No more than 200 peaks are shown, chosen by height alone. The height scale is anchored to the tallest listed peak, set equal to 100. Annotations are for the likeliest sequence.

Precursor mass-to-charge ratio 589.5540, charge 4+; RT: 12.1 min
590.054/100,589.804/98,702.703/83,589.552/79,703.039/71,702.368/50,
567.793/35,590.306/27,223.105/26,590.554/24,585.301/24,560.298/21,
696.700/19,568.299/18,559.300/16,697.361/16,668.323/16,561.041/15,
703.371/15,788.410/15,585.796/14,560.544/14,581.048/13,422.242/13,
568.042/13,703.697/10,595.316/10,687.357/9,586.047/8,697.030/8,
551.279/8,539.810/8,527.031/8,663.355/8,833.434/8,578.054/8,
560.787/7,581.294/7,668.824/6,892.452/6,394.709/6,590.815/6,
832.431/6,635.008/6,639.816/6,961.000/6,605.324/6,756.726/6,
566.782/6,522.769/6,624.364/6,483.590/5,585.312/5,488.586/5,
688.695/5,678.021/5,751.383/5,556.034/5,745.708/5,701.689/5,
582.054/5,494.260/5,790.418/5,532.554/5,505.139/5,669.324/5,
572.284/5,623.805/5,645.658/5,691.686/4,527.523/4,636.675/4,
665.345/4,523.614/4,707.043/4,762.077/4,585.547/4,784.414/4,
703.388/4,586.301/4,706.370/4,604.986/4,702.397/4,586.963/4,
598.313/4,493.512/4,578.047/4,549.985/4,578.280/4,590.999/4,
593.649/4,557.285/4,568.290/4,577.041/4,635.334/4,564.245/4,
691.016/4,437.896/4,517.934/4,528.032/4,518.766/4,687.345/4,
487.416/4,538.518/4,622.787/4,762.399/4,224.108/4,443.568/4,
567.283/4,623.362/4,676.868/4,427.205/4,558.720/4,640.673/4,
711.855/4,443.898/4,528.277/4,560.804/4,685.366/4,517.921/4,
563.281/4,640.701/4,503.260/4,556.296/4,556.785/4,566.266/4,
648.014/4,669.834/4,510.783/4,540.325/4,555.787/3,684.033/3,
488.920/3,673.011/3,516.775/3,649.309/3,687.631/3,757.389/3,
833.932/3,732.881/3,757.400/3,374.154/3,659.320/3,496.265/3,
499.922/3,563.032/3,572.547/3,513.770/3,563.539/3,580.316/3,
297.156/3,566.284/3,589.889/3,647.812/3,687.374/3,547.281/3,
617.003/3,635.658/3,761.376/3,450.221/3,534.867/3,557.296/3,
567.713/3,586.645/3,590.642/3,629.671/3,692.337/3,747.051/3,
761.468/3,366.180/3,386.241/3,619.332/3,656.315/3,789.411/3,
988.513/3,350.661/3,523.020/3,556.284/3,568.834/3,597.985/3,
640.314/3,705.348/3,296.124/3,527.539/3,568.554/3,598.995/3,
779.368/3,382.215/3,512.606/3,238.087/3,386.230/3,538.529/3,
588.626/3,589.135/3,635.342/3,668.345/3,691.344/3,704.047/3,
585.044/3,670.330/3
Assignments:
422.242: y4
559.300: y5 +H
687.357: y6 +Q
788.410: y7 +T
394.709: y7(2+)
522.769: y9(2+) +QQ
566.284: y10(2+) +S
639.816: y11(2+) +F
668.323: y12(2+) +G
488.586: y13(3+) +K
832.431: y15(2+) +SL
597.985: y16(3+) +K
640.673: y17(3+) +Q
702.368: y19(3+) +GQ
527.031: y19(4+)
756.726: y20(3+) +Y
567.793: y20(4+)
564.245: b5
692.337: b6 +K
779.368: b7 +S
892.452: b8 +L
510.783: b9(2+) +K
437.896: b12(3+) +GFS
784.414: b14(2+) +QQ
707.043: b19(3+)
450.221: y8-17(2+)
513.770: y9-18(2+)
557.285: y10-18(2+)
659.320: y12-18(2+)
711.855: b13-17(2+)
223.105: a2
585.044: prec-18(4+)
585.301: prec-17(4+)
589.552: prec(4+)
386.241: SLKG internal
224.108: a2 isotope
488.920: y13(3+) isotope
568.042: y20(4+) isotope
568.290: y20(4+) 2nd isotope
585.547: prec-17(4+) isotope
589.804: prec(4+) isotope
590.054: prec(4+) 2nd isotope
590.306: prec(4+) 3rd isotope
640.314: y11(2+) isotope
668.824: y12(2+) isotope
669.324: y12(2+) 2nd isotope
702.703: y19(3+) isotope
703.039: y19(3+) 2nd isotope
703.371: y19(3+) 3rd isotope
789.411: y7 isotope
First choice: SYGQQKSLKGFSQQTQHKGFA
Confidence: almost certain, 99%
Alternatives: n/a
Modifications: none | Formula: C104H159N31O32 | Calculated mass: 2354.1767 Da | Bond coverage: 16 of 20 | Measured neutral mass: 2354.187 Da | Order taken from the database: G3-Q4, K18-G19, F20-A21

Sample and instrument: organism=Mus musculus. Recorded for this sample: material: muscle; extract: endogenous peptide extract. There was no protease digestion in this experiment. Instrument for these spectra: timsTOF HT.